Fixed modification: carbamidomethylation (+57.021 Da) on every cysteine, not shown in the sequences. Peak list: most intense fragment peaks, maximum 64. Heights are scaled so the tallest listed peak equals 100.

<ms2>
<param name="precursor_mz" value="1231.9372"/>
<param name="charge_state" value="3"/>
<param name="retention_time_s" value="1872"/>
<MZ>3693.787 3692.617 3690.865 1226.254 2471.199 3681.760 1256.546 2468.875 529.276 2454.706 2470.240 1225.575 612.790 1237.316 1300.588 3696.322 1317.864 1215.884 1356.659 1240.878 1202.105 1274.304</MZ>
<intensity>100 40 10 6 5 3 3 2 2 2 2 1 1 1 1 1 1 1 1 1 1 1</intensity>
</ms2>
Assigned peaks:
- y4, 529.276
- y11^2, 612.790
- b23, 2470.240
- p-17^3, 1226.254
- p, 3693.787
Peptide call: TPELLTSSRPEQLDPSPFSQTSAPGSPNGWPQER
P(correct): 60%
Next best: other (40%)

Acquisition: The sample comes from Mus musculus. Proteins interacting with YBX1 were immunoprecipitated from total lysate of mouse bone marrow myeloma cells using a YBX1 antibody and identified by mass spectrometry. The sample: material: bone marrow myeloma cells; treatment: immunoprecipitation with anti-YBX1 antibody; extract: YBX1 immunoprecipitate, in-gel trypsin digest. Proteolysis was carried out with trypsin. The fragmentation method was CID, and the measurements were made on Q Exactive HF.